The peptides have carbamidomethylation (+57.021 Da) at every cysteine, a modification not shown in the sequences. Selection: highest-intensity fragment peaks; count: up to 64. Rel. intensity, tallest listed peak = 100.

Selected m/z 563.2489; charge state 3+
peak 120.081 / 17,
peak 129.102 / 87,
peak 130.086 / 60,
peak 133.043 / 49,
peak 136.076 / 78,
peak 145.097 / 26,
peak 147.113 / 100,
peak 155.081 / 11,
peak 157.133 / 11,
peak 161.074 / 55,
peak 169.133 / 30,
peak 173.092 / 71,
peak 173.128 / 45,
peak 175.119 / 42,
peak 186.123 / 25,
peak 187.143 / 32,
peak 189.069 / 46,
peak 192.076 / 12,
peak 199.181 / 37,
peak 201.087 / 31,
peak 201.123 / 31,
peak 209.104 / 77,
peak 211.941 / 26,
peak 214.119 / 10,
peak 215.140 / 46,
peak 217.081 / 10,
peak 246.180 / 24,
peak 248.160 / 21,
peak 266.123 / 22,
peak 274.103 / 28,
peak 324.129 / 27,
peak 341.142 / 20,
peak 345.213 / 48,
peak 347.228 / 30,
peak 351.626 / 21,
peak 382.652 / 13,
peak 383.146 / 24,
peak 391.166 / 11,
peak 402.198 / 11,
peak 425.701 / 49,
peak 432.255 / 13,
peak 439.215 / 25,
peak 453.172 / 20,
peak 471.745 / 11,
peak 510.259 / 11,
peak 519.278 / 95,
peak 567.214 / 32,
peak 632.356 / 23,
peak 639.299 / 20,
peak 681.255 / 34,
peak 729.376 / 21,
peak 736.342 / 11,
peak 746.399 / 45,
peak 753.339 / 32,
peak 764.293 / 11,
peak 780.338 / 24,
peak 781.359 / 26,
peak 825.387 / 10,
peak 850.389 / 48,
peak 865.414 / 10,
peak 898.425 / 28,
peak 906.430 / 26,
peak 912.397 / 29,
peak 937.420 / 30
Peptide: AHDENNTCNIGDTVK
Confidence in the match: confident, 99%
Modifications: only the fixed ones; Elemental formula: C66H106N22O28S; Theoretical neutral mass: 1686.7268 Da; Precursor mass error: -1.1 ppm; Share of listed intensity explained: 40%
Interpreted peaks: y_1-H2O = 129.102, y_1-NH3 = 130.086, imm(C(cam)) = 133.043, y_1 = 147.113, b_2 = 209.104, y_2 = 246.180, int(GDT) = 274.103, b_3 = 324.129, y_3 = 347.228, b_7-H2O²⁺ = 382.652, b_7-NH3²⁺ = 383.146, b_4 = 453.172, y_5 = 519.278, b_5 = 567.214, y_6 = 632.356, b_6 = 681.255, y_7-NH3 = 729.376, y_7 = 746.399, b_7-H2O = 764.293, y_8 = 906.430

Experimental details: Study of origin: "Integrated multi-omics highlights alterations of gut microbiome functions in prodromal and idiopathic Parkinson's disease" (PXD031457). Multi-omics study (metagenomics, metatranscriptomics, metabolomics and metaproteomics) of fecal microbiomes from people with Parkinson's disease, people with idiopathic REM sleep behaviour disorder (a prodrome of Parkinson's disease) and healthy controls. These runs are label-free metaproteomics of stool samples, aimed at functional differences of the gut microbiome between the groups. Recorded for this sample: organism: human gut metagenome; material: feces. Digest: trypsin. For these measurements the instrument was Q Exactive HF.